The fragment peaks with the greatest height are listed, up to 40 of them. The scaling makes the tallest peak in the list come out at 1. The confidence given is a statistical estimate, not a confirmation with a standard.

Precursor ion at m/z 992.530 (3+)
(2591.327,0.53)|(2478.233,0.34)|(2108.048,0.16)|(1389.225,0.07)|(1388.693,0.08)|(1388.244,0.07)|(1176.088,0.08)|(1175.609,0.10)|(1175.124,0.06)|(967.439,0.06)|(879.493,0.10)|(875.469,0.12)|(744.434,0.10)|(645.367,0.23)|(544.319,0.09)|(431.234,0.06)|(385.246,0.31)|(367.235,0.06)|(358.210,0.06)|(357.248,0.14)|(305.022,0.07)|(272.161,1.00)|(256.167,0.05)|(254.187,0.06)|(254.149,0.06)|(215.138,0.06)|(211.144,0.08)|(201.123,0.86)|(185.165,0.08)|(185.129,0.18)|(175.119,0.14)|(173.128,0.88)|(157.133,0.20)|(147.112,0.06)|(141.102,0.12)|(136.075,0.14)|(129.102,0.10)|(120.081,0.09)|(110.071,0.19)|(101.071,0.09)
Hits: {"TVAILEQLTEEQLDREIDLTSAFGRK": "good"}
PTMs: none | Elemental formula: C129H215N35O45 | Calculated mass: 2974.5611 Da | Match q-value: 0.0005 | Protein match: Uncharacterized protein YjoA (yjoA, O34334) | Protein positions: 89-114 | Species: Bacillus subtilis | Measured neutral mass: 2974.568 Da
Interpreted peaks: 147.112 [y1] | 879.493 [y8] | 2108.048 [y18] | 1175.124 [y20^2] | 2478.233 [y21] | 2591.327 [y22] | 1388.244 [y24^2] | 201.123 [b2] | 272.161 [b3] | 385.246 [b4] | 129.102 [y1-18] | 254.149 [b3-18] | 367.235 [b4-18] | 173.128 [a2] | 357.248 [a4] | 157.133 [int. AI-28] | 185.129 [int. AI] | 215.138 [int. LT] | 101.071 [immonium Q] | 120.081 [immonium F]

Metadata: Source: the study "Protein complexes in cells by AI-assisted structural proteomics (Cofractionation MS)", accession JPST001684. organism=Bacillus subtilis subsp. subtilis str. 168. Protease used: trypsin. The experiment used Q Exactive as its mass spectrometer.